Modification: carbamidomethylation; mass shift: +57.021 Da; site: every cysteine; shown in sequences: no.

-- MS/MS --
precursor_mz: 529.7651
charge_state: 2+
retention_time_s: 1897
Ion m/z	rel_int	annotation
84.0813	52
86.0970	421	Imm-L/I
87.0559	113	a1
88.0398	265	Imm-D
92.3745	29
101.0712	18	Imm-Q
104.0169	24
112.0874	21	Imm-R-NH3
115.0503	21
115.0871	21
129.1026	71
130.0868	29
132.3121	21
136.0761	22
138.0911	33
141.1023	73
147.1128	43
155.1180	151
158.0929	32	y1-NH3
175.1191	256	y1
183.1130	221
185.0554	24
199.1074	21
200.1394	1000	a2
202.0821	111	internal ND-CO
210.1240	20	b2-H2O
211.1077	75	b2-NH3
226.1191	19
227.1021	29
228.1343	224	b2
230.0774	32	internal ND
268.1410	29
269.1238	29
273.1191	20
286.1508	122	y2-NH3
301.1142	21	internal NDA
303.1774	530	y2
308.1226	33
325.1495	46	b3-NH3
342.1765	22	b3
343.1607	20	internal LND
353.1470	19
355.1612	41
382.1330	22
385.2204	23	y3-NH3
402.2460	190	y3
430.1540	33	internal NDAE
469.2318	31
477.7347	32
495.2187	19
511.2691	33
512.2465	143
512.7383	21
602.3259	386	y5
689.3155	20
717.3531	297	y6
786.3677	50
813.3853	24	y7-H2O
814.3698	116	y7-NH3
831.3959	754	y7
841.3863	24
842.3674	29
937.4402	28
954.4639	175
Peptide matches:
* NLNDAEVQR, 99%
Mods: none; Formula: C42H71N15O17; Mass error: +0.4 ppm; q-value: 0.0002; Protein's organism: Segatella baroniae; Neutral mass: 1057.516 Da; Stretches of unproven order: N1-L2, A5-E6

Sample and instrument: Derived from Segatella baroniae B14. Sample conditions: strain: B14; material: cells; medium: M2-B. Digestion enzyme: trypsin. These are HCD spectra acquired on Q Exactive HF.